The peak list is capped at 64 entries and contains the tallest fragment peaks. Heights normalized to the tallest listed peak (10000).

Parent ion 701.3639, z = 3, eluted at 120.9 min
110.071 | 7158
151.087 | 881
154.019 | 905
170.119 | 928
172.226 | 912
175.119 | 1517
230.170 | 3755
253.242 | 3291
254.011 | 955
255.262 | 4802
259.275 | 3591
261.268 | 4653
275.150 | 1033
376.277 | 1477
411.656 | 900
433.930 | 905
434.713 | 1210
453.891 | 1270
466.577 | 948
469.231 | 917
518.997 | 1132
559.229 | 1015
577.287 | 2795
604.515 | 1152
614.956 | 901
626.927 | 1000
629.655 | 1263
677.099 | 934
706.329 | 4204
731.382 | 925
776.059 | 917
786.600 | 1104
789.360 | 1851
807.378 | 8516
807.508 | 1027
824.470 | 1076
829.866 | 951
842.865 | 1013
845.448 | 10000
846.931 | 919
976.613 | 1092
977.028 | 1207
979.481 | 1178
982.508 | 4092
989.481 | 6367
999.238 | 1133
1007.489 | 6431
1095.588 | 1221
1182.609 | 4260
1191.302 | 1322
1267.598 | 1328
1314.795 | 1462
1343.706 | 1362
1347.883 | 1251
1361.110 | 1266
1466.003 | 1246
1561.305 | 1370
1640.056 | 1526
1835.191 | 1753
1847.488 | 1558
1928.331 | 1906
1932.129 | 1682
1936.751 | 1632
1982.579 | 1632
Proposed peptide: [TMT6plex]-MTDETISLHGENSLIGR (high, 99%)
Modified residues: a TMT 6/10/11-plex tag on the N-terminus | Chemical formula: C85[13C]4H149N24[15N]O31S | Theoretical neutral mass: 2101.0677 Da | Precursor mass error: +1.1 ppm | Intensity explained: 46% | Measured neutral mass: 2101.070 Da | Residues the ladder does not order: M1-D3, G10-G16
Labelled peaks: 110.07 is Imm-H; 175.12 is y1; 230.17 is intact tag; 577.29 is b3; 706.33 is b4; 789.36 is b5-H2O; 807.38 is b5; 845.45 is y8; 982.51 is y9; 989.48 is b7-H2O; 1007.49 is b7; 1095.59 is y10; 1182.61 is y11

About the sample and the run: Origin (species): Mytilus galloprovincialis. Sample details: run type: fraction series; material: gills; mixed conditions: control, solvent control (acetone) and TDCPP 10 µg/L at 7 and 28 days; extract: high pH reversed-phase peptide fraction; fraction: fraction 3. Digest: trypsin. Measurements were performed with LTQ Orbitrap Elite as the instrument.